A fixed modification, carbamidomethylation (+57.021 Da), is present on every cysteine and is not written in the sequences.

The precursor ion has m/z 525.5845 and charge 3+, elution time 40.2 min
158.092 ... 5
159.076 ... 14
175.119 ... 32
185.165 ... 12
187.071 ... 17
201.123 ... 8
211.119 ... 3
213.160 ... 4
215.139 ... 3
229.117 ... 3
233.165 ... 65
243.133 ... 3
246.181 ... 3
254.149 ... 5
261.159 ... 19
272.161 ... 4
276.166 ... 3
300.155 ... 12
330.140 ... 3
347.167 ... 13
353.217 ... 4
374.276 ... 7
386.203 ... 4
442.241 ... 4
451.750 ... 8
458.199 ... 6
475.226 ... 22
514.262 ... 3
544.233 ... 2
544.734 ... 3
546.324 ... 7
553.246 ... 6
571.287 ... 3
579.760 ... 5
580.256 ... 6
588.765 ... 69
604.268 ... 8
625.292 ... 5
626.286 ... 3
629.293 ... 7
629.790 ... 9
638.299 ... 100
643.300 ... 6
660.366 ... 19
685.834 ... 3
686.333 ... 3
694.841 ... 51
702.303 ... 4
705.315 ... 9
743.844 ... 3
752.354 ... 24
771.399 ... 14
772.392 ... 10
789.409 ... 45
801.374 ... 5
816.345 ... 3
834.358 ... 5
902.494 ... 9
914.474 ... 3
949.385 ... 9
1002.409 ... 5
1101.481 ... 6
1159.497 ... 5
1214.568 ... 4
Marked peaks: 175.119 y1; 347.167 y3; 475.226 y4; 604.268 y5; 705.315 y6; 834.358 y7; 949.385 y8; 553.246 y9++; 588.765 y10++; 638.299 y11++; 694.841 y12++; 752.354 y13++; 187.071 b2; 300.155 b3; 643.300 b12++; 158.092 y1-NH3; 330.140 y3-NH3; 458.199 y4-NH3; 816.345 y7-H2O; 544.734 y9-NH3++; 1159.497 y10-NH3; 579.760 y10-H2O++; 580.256 y10-NH3++; 629.293 y11-H2O++; 629.790 y11-NH3++; 685.834 y12-H2O++; 686.333 y12-NH3++; 743.844 y13-NH3++; 159.076 a2; 272.161 a3; 185.165 internal-IV-CO; 201.123 internal-DI-CO; 213.160 internal-IV; 229.117 internal-DI; 442.241 internal-VARD
Suggested sequence: ADIVARDETEQGDR, probability 99%
Modifications: none
Precursor error: -1.0 ppm
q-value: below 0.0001
Protein's organism: Ruegeria pomeroyi
Another precursor seems to contribute: FLENGDKVK, charge 2, m/z 525.28; its peaks: 246.181 y2; 261.159 b2; 374.276 y3; 546.324 y5; 660.366 y6; 789.409 y7; 902.494 y8

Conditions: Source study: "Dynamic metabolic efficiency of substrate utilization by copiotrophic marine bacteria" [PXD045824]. The study covers Alteromonas macleodii and Ruegeria pomeroyi DSS-3. Experimental condition: strain: DSS-3; material: cells; medium: acetate. Digested with trypsin. Instrument for these spectra: Orbitrap Fusion.